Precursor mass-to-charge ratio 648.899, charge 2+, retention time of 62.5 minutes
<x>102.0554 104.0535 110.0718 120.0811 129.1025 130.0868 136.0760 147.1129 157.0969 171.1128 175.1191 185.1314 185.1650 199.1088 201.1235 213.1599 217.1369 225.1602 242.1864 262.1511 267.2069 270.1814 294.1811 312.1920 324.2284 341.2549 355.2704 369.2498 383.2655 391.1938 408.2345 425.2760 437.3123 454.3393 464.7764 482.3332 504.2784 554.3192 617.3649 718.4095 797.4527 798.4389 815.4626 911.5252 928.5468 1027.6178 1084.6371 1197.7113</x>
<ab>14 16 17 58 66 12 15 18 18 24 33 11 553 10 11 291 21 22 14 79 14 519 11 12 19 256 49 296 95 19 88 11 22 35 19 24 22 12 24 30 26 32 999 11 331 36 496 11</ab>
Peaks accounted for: 175.1191 is y1, 262.1511 is y2, 391.1938 is y3, 504.2784 is y4, 617.3649 is y5, 718.4095 is y6, 815.4626 is y7, 408.2345 is y7²⁺, 928.5468 is y8, 464.7764 is y8²⁺, 1027.6178 is y9, 1084.6371 is y10, 1197.7113 is y11, 213.1599 is b2, 270.1814 is b3, 369.2498 is b4, 482.3332 is b5, 797.4527 is y7-H2O, 798.4389 is y7-NH3, 911.5252 is y8-NH3, 185.1650 is a2, 242.1864 is a3, 341.2549 is a4, 454.3393 is a5, 129.1025 is int. GV-CO, 157.0969 is int. GV, 171.1128 is int. IG, 199.1088 is int. PT, 294.1811 is int. IPT-H2O, 312.1920 is int. IPT, 383.2655 is int. IGVI, 425.2760 is int. IPTL, 554.3192 is int. PTLLE, 102.0554 is immonium E
Proposed sequence: VIGVIPTLLESR, very strong
Mods: none | Formula: C59H105N15O17 | Theoretical neutral mass: 1295.7813 Da | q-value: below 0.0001 | Precursor neutral mass: 1295.783 Da

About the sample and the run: The sample was obtained from Photorhabdus laumondii. Enzyme: trypsin. Measured on Q Exactive.